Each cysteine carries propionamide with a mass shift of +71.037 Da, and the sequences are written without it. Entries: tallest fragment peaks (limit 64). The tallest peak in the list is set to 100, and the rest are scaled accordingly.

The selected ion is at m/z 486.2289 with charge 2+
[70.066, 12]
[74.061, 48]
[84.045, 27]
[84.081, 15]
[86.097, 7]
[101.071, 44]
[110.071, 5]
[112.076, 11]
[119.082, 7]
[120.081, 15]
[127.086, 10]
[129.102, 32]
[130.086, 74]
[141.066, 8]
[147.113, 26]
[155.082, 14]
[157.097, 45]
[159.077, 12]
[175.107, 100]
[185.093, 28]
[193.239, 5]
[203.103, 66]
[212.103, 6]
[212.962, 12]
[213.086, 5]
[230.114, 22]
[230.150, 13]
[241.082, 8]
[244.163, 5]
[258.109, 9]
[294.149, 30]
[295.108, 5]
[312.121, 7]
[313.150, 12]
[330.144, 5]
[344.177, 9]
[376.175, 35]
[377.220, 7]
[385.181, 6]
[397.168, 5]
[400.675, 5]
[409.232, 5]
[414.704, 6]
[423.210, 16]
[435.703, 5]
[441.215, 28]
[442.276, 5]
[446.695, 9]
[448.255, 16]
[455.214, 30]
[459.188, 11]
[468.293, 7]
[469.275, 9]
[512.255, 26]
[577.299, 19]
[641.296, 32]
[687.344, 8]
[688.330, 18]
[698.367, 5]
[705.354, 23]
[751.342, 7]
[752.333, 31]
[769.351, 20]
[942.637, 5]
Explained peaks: y1 (147.113) | y2 (294.149) | y3 (441.215) | y4 (512.255) | y5 (641.296) | y6 (769.351) | y6++ (385.181) | y7++ (435.703) | b2 (203.103) | y1-H2O (129.102) | y1-NH3 (130.086) | y2-CH4SO (230.150) | y3-CH4SO (377.220) | y4-CH4SO (448.255) | y5-CH4SO (577.299) | y6-CH4SO (705.354) | y6-H2O (751.342) | y6-NH3 (752.333) | y6-H2O++ (376.175) | b2-H2O (185.093) | b3-H2O (313.150) | a1 (74.061) | a2 (175.107) | internal TQ-H2O (212.103) | internal TQ (230.114) | internal QE (258.109) | Imm-E-H2O (84.045) | Imm-K-NH3 (84.081) | Imm-Q (101.071) | Imm-F (120.081)
Rank 1: TTQEAFM[Oxidation]K
ID confidence: 99%
Alternatives: none
Mods: oxidation on M7 | Chemical formula: C41H66N10O15S | Calculated mass: 970.4430 Da | Explained intensity: 71% | Protein match: Fructose-bisphosphate aldolase B (ALDOB, Q3T0S5) | Position in protein: 323-330 | Precursor neutral mass: 970.443 Da

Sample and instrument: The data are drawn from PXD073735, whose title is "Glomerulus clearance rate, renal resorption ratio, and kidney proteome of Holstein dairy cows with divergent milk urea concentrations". The sample was sourced from Bos taurus. Conditions of this sample: strain: German Holstein; material: kidney cortex and medulla; medium: total mixed ration, 15% crude protein. The peptides result from digestion with trypsin. Acquisition instrument: Q Exactive HF.